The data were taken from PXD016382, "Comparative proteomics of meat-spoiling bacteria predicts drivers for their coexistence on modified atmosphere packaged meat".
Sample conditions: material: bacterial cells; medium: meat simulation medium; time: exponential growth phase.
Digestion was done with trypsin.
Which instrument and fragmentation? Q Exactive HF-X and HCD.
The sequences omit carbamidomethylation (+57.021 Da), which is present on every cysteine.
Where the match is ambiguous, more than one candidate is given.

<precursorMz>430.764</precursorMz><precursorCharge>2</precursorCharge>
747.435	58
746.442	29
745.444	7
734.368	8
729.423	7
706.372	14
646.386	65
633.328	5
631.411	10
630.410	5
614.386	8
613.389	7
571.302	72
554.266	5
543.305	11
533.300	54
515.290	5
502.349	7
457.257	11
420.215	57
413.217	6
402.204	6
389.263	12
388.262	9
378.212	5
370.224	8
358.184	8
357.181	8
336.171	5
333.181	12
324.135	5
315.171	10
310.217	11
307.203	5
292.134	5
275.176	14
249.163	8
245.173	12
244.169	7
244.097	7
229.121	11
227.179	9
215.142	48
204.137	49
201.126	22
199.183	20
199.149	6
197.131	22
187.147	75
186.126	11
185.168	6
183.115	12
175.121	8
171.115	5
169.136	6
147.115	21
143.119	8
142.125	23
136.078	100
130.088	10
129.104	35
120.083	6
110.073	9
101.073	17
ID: ITIISEGK
P(correct): 98%
Modifications: none
Formula: C38H69N9O13
Calculated mass: 859.5015 Da
Matched intensity: 54%
Bonds covered: 7 of 7
Observed mass: 859.513 Da
Fragment ions: 187.147 is a2 | 646.386 is y6 | 747.435 is y7 | 420.215 is y4 | 533.300 is y5 | 204.137 is y2 | 215.142 is b2 | 129.104 is y1-H2O | 197.131 is b2-H2O | 201.126 is int IS | 147.115 is y1 | 199.183 is int II-CO | 333.181 is y3 | 183.115 is int IS-H2O | 186.126 is y2-H2O | 310.217 is b3-H2O | 315.171 is y3-H2O | 130.088 is y1-NH3 | 227.179 is int II | 729.423 is y7-H2O | 402.204 is y4-H2O | 515.290 is y5-H2O